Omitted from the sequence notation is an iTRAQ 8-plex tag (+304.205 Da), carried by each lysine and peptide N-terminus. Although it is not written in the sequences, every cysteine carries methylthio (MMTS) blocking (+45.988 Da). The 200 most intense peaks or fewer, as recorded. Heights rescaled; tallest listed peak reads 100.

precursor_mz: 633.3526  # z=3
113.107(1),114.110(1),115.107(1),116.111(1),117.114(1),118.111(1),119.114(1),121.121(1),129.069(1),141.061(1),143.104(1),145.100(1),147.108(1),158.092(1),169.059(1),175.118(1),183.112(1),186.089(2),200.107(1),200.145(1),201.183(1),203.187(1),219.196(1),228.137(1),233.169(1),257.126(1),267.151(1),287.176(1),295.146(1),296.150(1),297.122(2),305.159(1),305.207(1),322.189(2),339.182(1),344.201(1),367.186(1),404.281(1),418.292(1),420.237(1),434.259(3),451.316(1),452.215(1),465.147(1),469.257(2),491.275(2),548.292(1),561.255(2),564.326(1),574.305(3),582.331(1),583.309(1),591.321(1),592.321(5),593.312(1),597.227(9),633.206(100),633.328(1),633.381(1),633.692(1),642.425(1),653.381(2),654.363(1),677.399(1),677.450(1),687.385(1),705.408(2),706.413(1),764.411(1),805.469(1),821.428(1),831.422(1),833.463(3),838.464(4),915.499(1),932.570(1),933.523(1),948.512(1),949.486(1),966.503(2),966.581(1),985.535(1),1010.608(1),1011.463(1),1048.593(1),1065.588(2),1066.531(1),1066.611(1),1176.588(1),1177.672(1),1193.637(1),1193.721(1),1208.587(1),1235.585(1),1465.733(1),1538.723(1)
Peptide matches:
1. EGTIQVQGQALFFR [99%]
Theoretical neutral mass: 1897.0365 Da | Error: -0.3 ppm | Explained intensity: 26% | Backbone bonds with an ion: 12 of 13 | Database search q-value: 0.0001 | Protein: Putative protein-lysine deacylase ABHD14B (ABHD14B, Q96IU4) | Location: 9-22 | Species: Homo sapiens | Neutral mass: 1897.036 Da | Order not shown by the fragments: G8-Q9
Identified fragments: b3 = 592.32, y7 = 838.46, b1 = 434.26, b3-H2O = 574.31, b5 = 833.46, y8 = 966.50, b4 = 705.41, y5 = 653.38, b2 = 491.28, y2 = 322.19, y9 = 1065.59, y3 = 469.26, y1 = 175.12, tag reporter = 116.11, tag reporter = 117.11, tag reporter = 121.12, y1-NH3 = 158.09, tag reporter = 118.11, y4 = 582.33, a3 = 564.33, tag reporter = 119.11, internal GQA = 257.13, b4-H2O = 687.39, tag reporter = 113.11, tag reporter = 115.11, y7-NH3 = 821.43, y8-NH3 = 949.49, tag reporter = 114.11, y2-NH3 = 305.16, a5 = 805.47, internal FF = 295.15, internal FF-CO = 267.15, y6-NH3 = 764.41, b4 isotope = 706.41, y10 = 1193.64, b6-NH3 = 915.50

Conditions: Sampled organism(s): Homo sapiens. The sample: strain: Calu-3; material: cells. Proteolysis was carried out with trypsin. Note that the instrument was TripleTOF 5600.